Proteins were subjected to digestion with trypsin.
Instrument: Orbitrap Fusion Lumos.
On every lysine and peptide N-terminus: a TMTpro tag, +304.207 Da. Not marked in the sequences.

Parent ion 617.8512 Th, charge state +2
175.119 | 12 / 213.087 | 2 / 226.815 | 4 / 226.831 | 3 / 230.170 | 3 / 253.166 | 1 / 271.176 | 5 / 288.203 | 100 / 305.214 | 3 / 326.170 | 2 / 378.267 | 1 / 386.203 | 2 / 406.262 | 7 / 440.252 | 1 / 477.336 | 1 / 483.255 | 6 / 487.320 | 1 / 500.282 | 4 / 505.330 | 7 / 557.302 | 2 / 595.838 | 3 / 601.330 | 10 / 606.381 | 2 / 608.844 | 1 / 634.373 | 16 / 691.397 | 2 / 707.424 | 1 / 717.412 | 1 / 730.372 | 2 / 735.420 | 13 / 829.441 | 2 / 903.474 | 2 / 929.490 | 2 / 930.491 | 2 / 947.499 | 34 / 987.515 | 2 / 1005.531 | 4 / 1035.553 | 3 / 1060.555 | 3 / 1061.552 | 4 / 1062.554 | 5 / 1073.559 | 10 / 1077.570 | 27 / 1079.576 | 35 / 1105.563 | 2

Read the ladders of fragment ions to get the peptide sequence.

Precursor m/z = 617.8512, charge = 2+, neutral mass = 1233.688 Da.

Beginning at water plus a proton (19.018), read the y ions from the C-terminus:
y1 175.119: +156.101 = R
y2 288.203: +113.084 = L/I
y4 500.282: +212.079 = possibly D + P (order not shown)
y5 601.330: +101.048 = T
y6 730.372: +129.042 = E
y7 829.441: +99.069 = V
Difference between MH+ and the last y ion: 405.25 = T with the terminal +304.21

b fragments, read from the N-terminus, starting with one proton (1.007):
b1 406.262: +405.255 = T with the terminal +304.21
b2 505.330: +99.068 = V
b3 634.373: +129.043 = E
b4 735.420: +101.047 = T
b6 947.499: +212.079 = possibly D + P (order not shown)
(MH+ - H2O) less the final b ion: 269.19 = possibly L/I + R (order not shown)

Combined: TVET<gap 212.079>LR. These steps give only the mass of each gap. Any L could be I.

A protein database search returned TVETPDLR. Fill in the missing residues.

212.079 Da is PD, whose residues add up to 212.080.
Calculated mass 1233.689 Da; observed 1233.688 Da.

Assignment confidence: very high, 99%
Peaks accounted for: y2 at 288.203, b6 at 947.499, b3 at 634.373, b4 at 735.420, y1 at 175.119, y5 at 601.330, b2 at 505.330, b1 at 406.262, y4-NH3 at 483.255, y2-NH3 at 271.176, y4 at 500.282, whole tag at 305.214, int. PD at 213.087, y7 at 829.441, int. PDL at 326.170, a3 at 606.381, y6 at 730.372, b6-H2O M+1 at 930.491, b6-H2O at 929.490, y3-NH3 at 386.203, a2 at 477.336, prec-H2O^2+ at 608.844, a4 at 707.424, b2-H2O at 487.320, b4-H2O at 717.412, a1 at 378.267